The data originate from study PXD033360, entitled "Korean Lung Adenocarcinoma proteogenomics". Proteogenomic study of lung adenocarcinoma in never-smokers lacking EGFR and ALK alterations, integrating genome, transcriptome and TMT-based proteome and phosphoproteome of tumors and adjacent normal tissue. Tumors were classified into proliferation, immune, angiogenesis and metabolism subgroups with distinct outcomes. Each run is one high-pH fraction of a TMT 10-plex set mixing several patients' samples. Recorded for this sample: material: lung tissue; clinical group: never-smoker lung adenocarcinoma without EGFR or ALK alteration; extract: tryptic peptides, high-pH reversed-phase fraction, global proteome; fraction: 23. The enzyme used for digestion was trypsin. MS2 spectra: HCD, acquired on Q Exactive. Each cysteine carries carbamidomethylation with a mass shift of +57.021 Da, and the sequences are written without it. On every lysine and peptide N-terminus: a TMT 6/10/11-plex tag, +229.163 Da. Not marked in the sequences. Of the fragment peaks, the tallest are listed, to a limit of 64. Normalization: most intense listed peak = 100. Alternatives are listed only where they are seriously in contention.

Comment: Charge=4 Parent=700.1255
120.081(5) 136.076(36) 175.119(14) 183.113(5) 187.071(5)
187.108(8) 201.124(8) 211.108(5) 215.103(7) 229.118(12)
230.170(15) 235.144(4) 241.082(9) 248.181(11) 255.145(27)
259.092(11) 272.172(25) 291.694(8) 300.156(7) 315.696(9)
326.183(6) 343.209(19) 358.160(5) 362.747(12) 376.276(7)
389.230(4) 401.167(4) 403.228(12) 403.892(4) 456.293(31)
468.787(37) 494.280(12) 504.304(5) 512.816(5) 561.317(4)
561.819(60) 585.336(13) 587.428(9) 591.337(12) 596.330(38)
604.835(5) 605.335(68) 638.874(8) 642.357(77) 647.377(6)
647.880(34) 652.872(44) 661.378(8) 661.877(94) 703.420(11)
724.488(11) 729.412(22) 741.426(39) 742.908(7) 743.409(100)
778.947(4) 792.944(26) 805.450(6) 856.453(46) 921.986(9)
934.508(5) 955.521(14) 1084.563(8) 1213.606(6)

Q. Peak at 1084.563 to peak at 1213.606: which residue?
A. A residue mass of 129.043, that of glutamate (E), matches the observed gap of 129.043.

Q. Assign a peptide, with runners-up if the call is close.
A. KHPDADSLYVEEVDVGEIAPR (0.99)

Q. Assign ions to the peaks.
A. 136.076 immonium Y; 175.119 y1; 183.113 internal SL-H2O; 187.071 internal DA; 187.108 internal VD-CO; 201.124 internal SL; 211.108 internal VE-H2O; 215.103 internal VD; 229.118 internal VE; 230.170 whole tag; 241.082 internal EE-H2O; 255.145 y2-NH3; 259.092 internal EE; 272.172 y2; 300.156 internal GEI; 326.183 y3-NH3; 343.209 y3; 358.160 internal VEE; 362.747 b2++; 401.167 internal DVGE; 403.892 b7+++; 456.293 y4; 468.787 b4++; 504.304 b5++; 561.819 b6++; 585.336 y5; 587.428 b1; 596.330 b7-H2O++; 605.335 b7++; 642.357 y6; 652.872 b8-H2O++; 661.877 b8++; 724.488 b2; 741.426 y7; 743.409 b9++; 792.944 b10++; 856.453 y8; 921.986 b12++; 955.521 y9; 1084.563 y10; 1213.606 y11

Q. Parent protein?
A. Aminoacyl tRNA synthase complex-interacting multifunctional protein 1 (AIMP1, Q12904), residues 167 to 187.

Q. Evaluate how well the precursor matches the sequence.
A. The calculated value is m/z 700.1248, and the resulting error is +1.0 ppm.

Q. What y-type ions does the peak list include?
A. y1, y2, y3, y4, y5, y6, y7, y8, y9, y10 and y11.